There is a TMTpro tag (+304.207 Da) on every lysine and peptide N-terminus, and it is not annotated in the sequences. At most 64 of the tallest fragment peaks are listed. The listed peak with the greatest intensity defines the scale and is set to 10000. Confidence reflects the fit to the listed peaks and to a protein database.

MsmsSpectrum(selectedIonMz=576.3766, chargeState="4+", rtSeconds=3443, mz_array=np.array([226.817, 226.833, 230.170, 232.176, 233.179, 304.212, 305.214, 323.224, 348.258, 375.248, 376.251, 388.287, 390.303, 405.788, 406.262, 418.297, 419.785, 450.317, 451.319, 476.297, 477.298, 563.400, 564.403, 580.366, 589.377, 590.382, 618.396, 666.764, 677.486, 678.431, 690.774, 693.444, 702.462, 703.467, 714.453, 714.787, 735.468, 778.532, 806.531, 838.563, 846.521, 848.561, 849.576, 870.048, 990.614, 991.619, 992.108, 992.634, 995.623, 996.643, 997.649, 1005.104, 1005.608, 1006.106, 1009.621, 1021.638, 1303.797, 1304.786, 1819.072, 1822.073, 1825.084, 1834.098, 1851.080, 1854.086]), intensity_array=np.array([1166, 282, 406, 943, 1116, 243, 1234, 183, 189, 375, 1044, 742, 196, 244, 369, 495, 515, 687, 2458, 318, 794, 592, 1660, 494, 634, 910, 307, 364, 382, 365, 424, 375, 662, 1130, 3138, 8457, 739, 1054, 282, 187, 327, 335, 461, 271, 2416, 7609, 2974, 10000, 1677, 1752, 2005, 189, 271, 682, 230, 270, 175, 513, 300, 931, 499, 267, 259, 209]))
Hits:
1. TKPEKLELK [very likely]
Modified residues: only the fixed ones
Theoretical neutral mass: 2301.4778 Da
Explained intensity: 11%
Backbone bonds with an ion: 6 of 8
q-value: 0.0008
Measured neutral mass: 2301.477 Da
Fragment assignments: y1+ at 451.319 | y2+ at 564.403 | y3+ at 693.444 | y4+ at 806.531 | b1+ at 406.262 | b2+ at 838.563 | b2++ at 419.785 | b7++ at 870.048 | b7+++ at 580.366 | cleaved tag at 305.214

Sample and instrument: The protein sample was treated with trypsin for digestion. The mass spectrometer was Orbitrap Fusion Lumos.